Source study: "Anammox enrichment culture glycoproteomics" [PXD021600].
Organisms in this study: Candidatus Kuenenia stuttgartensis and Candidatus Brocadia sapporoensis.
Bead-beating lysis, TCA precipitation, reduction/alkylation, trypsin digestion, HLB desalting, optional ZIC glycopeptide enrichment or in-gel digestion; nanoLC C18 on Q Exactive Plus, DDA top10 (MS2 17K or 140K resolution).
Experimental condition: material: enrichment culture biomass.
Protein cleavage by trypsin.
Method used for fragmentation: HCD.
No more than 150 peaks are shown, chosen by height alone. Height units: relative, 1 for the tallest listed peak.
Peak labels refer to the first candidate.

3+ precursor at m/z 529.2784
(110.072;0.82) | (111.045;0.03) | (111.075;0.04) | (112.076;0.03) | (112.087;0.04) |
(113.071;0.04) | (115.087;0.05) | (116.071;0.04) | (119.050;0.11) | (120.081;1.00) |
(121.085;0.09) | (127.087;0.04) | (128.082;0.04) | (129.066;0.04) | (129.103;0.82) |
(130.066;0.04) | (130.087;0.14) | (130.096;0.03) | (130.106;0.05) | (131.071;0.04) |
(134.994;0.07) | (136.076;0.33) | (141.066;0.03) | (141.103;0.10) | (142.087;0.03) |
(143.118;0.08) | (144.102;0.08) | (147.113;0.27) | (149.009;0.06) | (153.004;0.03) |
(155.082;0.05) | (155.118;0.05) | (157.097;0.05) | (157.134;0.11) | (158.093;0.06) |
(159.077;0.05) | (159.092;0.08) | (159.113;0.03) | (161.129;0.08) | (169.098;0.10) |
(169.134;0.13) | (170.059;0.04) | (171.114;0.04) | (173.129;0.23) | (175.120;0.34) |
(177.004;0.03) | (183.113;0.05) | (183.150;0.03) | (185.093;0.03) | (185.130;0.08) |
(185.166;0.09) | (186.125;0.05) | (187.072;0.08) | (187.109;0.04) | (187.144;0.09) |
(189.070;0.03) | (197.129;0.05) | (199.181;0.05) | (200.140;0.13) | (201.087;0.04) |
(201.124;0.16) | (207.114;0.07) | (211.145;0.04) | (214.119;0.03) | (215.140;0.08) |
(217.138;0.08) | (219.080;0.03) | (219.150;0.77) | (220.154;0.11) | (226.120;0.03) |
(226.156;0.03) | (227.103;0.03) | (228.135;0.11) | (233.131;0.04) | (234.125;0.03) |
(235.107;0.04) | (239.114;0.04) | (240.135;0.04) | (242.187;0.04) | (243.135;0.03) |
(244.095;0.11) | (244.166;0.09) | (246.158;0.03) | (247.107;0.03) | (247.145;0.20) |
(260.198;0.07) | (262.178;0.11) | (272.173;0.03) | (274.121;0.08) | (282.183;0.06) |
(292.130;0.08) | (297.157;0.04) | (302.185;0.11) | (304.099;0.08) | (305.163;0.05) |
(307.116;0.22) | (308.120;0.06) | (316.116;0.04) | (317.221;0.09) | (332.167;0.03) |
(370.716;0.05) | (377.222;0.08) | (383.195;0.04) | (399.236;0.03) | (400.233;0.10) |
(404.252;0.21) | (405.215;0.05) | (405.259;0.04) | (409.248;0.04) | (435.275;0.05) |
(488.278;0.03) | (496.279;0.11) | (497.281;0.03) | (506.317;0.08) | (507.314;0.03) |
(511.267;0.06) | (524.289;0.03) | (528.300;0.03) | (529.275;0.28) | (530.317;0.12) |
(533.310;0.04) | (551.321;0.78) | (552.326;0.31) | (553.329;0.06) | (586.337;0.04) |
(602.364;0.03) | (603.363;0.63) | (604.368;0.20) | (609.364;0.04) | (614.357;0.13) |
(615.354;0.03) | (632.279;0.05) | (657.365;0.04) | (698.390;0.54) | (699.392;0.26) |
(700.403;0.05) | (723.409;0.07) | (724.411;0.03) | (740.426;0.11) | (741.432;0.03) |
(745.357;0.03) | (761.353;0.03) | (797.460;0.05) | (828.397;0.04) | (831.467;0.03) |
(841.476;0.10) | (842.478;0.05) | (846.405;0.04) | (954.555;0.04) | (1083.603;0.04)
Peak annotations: immonium H = 110.072, immonium H isotope = 111.075, immonium R-NH3 = 112.087, immonium F = 120.081, immonium F isotope = 121.085, y1-NH3 = 158.093, b2-NH3 = 169.098, y1 = 175.120, b2 = 186.125, internal-PAI = 282.183, y5 2+ = 302.185, internal-GMD = 304.099, y2-NH3 = 305.163, internal-DAE = 316.116, y6 2+ = 370.716, y3 = 435.275, y4 = 506.317, y5-NH3 = 586.337, y5 = 603.363, y5 isotope = 604.368, b6 = 632.279, y6-NH3 = 723.409, y6-NH3 isotope = 724.411, y6 = 740.426, y6 isotope = 741.432, b7 = 745.357, b8-H2O = 828.397, y7 = 841.476, y7 isotope = 842.478, b8 = 846.405, y8 = 954.555, y9 = 1083.603
Best match: KGMDAELTHPAIFR (firm)
PTMs: none | Calculated mass: 1584.8082 Da | Precursor error: +3.2 ppm | Matched intensity: 29% | Cleavages seen: 9 of 13 | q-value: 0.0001 | Observed mass: 1584.813 Da | Stretches of unproven order: K1-G2, M3-A5, I12-F13